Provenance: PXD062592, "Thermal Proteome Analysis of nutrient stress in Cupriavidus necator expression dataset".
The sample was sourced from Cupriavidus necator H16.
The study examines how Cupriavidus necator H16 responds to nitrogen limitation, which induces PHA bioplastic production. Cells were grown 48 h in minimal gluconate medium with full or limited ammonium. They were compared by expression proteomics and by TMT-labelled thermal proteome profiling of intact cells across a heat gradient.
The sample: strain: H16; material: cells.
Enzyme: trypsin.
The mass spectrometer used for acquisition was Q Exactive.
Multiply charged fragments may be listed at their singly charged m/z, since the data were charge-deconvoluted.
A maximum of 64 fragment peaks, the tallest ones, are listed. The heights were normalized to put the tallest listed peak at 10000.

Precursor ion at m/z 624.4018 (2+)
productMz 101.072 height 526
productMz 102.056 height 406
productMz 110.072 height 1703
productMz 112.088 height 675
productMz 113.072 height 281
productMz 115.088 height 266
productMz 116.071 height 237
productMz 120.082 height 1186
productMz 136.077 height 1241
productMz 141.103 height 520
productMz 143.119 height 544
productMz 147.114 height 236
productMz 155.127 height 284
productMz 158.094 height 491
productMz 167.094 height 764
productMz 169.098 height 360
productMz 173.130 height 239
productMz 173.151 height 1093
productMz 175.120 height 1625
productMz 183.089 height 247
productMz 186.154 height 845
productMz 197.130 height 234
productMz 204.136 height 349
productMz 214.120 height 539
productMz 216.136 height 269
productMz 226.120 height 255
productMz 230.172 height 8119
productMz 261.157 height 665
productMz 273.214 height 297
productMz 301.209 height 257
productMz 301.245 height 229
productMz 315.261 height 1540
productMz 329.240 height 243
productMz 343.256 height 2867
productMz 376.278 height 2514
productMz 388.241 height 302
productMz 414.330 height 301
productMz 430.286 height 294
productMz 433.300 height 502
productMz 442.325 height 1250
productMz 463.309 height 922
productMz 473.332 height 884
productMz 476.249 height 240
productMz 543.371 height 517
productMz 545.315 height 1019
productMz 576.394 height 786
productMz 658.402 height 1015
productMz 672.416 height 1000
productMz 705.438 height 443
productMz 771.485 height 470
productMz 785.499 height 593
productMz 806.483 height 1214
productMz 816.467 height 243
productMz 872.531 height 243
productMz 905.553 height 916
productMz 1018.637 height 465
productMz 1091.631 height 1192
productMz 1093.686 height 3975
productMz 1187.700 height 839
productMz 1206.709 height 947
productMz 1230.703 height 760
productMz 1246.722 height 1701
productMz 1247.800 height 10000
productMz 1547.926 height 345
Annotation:
mz,ion
376.28,y1 +K[TMT6plex]
463.31,y2 +S
576.39,y3 +L
705.44,y4 +E
806.48,y5 +T
905.55,y6 +V
343.26,b1 +[TMT6plex]-L
442.33,b2 +V
543.37,b3 +T
672.42,b4 +E
785.50,b5 +L
872.53,b6 +S
315.26,a1
414.33,a2
1247.80,parent
102.06,imm(E)
230.17,tag ion
Potential peptides: {"[TMT6plex]-LVTELSK[TMT6plex]": "99%"}
Mods: a TMT 6/10/11-plex tag on the N-terminus and a TMT 6/10/11-plex tag on K7; Chemical formula: C51[13C]8H104N10[15N]2O16; Explained intensity: 51%; Backbone bonds with an ion: 6 of 6; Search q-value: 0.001; Protein match: UvrABC system protein A (uvrA2, Q0K0W6); Taxon: Cupriavidus necator; Neutral mass: 1246.789 Da